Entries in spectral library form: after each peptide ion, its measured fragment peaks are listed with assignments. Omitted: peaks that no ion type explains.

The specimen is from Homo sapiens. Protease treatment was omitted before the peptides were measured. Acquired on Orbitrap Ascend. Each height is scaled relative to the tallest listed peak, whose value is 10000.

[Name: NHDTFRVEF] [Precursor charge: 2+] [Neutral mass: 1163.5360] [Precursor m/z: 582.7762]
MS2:
110.071 [834] = imm. H
120.081 [1019] = imm. F
224.114 [453] = a2
229.119 [546] = int(VE)
235.083 [2461] = b2-NH3
252.109 [3289] = b2
277.119 [462] = y2-H2O
350.109 [483] = b3-NH3
367.137 [459] = b3
697.367 [646] = y5
798.416 [4360] = y6
895.435 [523] = y7-H2O
913.442 [9512] = y7
982.439 [1554] = b8-NH3
999.461 [1388] = b8
1050.499 [4956] = y8
1164.538 [10000] = parent
Confidence: 99%

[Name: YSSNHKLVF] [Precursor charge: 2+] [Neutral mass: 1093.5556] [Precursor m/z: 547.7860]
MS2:
110.071 [382] = imm. H
120.081 [872] = imm. F
136.076 [3916] = imm. Y
166.086 [1136] = y1
223.108 [1311] = a2
233.092 [428] = b2-H2O
251.103 [658] = b2
265.155 [1037] = y2
406.704 [367] = b7-H2O++
643.391 [382] = y5
717.332 [997] = b6
802.417 [992] = a7
812.402 [638] = b7-H2O
813.392 [394] = b7-NH3
830.415 [3601] = b7
844.468 [2096] = y7
901.488 [3818] = a8
911.472 [634] = b8-H2O
929.484 [7671] = b8
931.500 [1923] = y8
1094.562 [10000] = parent
Confidence: 99%

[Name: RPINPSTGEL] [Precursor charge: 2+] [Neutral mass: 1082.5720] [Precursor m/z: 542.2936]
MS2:
132.102 [1561] = y1
243.134 [1670] = y2-H2O
288.119 [982] = int(TGE)
367.246 [1114] = b3
403.221 [1035] = b8-H2O++
476.749 [1070] = b9++
481.288 [4557] = b4
603.300 [1234] = y6
665.374 [1699] = b6
766.421 [2933] = b7
823.443 [4606] = b8
952.488 [10000] = b9
Confidence: 99%